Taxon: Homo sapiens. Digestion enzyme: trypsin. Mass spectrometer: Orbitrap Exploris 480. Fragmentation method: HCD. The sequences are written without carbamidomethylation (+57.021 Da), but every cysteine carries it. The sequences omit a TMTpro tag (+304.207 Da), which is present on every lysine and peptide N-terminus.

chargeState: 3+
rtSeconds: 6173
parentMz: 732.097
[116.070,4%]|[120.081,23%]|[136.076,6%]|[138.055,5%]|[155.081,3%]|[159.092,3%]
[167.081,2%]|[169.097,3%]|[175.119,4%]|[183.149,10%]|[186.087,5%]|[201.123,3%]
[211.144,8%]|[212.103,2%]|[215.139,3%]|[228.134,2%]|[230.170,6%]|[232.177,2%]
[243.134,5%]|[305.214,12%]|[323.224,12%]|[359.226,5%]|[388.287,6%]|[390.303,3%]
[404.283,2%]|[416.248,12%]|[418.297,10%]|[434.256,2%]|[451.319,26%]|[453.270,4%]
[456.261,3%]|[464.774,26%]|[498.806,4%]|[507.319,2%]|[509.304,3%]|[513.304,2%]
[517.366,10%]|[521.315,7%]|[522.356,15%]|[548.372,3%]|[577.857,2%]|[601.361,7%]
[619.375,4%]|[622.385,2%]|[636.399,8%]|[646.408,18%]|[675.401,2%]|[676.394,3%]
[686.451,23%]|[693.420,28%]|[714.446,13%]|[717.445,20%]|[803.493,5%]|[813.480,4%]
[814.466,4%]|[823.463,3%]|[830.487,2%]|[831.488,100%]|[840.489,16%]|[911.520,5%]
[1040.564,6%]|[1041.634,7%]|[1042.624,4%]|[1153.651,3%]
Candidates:
1) IVEANPLLEAFGNAK [near certain, 99%]
Modified residues: only the fixed ones
Formula: C88[13C]14H166N20[15N]4O28
Calculated monoisotopic mass: 2193.2654 Da
Explained intensity: 66%
Cleavages seen: 13 of 14
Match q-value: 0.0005
Organism: Homo sapiens
Measured neutral mass: 2193.269 Da
Order taken from the database: P6-L7
Ions assigned:
* 831.488 = b5
* 693.420 = y4
* 451.319 = y1
* 120.081 = immonium F
* 717.445 = b4
* 646.408 = b3
* 840.489 = y5
* 522.356 = y2
* 305.214 = intact tag
* 517.366 = b2
* 418.297 = b1
* 183.149 = int. PL-CO
* 211.144 = int. PL
* 636.399 = y3
* 1041.634 = b7
* 1040.564 = y7
* 803.493 = a5
* 186.087 = int. AN
* 911.520 = y6
* 243.134 = int. LE
* 619.375 = y3-NH3
* 453.270 = int. PLLE
* 814.466 = b5-NH3
* 813.480 = b5-H2O
* 823.463 = y5-NH3
* 676.394 = y4-NH3
* 390.303 = a1
* 1153.651 = y8
* 215.139 = int. LE-CO
* 212.103 = int. NP